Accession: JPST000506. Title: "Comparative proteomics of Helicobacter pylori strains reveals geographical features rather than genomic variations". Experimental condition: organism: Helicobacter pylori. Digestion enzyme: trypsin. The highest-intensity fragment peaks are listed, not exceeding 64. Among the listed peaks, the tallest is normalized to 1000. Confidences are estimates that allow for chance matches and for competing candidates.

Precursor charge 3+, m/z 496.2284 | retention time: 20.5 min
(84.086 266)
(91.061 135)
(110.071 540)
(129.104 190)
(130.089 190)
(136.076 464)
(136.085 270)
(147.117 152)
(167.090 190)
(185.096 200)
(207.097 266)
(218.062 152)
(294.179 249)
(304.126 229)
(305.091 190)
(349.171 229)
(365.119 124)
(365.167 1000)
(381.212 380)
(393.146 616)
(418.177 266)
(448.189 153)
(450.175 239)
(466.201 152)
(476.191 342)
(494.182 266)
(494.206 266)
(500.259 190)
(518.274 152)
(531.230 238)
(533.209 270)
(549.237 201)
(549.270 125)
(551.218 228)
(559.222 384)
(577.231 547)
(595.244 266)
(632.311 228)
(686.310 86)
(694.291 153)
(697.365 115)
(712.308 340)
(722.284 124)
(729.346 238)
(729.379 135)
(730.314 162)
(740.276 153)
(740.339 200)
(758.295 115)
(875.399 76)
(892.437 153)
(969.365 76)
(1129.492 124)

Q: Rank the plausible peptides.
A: (pyro)-QSGHTTYPNHSFK
P(correct): 0.99

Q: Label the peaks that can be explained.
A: 393.15 [b4]; 577.23 [b6-H2O]; 110.07 [Imm-H]; 136.08 [Imm-Y]; 381.21 [y3]; 476.19 [b5-H2O]; 494.21 [b5]; 595.24 [b6]; 294.18 [y2]; 632.31 [y5]; 500.26 [y4-H2O]; 730.31 [a7]; 892.44 [y7]; 466.20 [a5]; 518.27 [y4]; 729.38 [y6]; 758.30 [b7]; 875.40 [y7-NH3]

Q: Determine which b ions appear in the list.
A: b4, b5, b6 and b7.

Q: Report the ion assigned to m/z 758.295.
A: Peak at m/z 758.295, assigned b7: the first 7 residues (QSGHTTY), charge 1+.

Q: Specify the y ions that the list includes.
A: y2, y3, y4, y5, y6 and y7.

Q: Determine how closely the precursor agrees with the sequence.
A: The theoretical m/z is 496.2285, which gives an error of -0.2 ppm.